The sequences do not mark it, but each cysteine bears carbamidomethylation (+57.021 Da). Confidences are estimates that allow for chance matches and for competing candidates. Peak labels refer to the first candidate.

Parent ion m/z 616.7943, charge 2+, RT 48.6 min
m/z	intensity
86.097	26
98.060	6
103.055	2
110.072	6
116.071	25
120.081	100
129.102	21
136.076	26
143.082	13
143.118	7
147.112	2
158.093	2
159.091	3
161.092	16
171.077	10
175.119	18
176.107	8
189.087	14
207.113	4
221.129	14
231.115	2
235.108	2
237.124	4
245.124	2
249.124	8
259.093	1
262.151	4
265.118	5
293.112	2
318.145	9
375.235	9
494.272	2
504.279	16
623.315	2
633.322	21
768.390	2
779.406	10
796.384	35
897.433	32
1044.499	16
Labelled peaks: 175.119: y1 +R; 262.151: y2 +S; 375.235: y3 +L; 504.279: y4 +E; 633.322: y5 +E; 796.384: y6 +Y; 897.433: y7 +T; 1044.499: y8 +F; 189.087: b2 +ST; 158.093: y1-NH3; 245.124: y2-NH3; 171.077: b2-H2O; 318.145: b3-H2O; 161.092: a2; 221.129: int. TF-CO; 231.115: int. TF-H2O; 237.124: int. TY-CO; 249.124: int. TF; 259.093: int. EE; 265.118: int. TY; 293.112: int. YE; 86.097: L/I immonium; 120.081: F immonium; 136.076: Y immonium
Suggested sequence: STFTYEELSR
Probability correct: 99%
Other possibilities: none
Molecular formula: C54H81N13O20
Precursor error: +1.6 ppm
Matched intensity: 77%
Neutral mass: 1231.574 Da
Stretches of unproven order: S1-T2

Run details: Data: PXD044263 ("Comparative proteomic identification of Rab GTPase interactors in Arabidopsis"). Sample organism: Arabidopsis thaliana. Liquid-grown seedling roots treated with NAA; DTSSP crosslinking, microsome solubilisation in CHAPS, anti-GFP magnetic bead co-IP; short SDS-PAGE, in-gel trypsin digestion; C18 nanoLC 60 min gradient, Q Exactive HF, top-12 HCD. Cleavage enzyme: trypsin.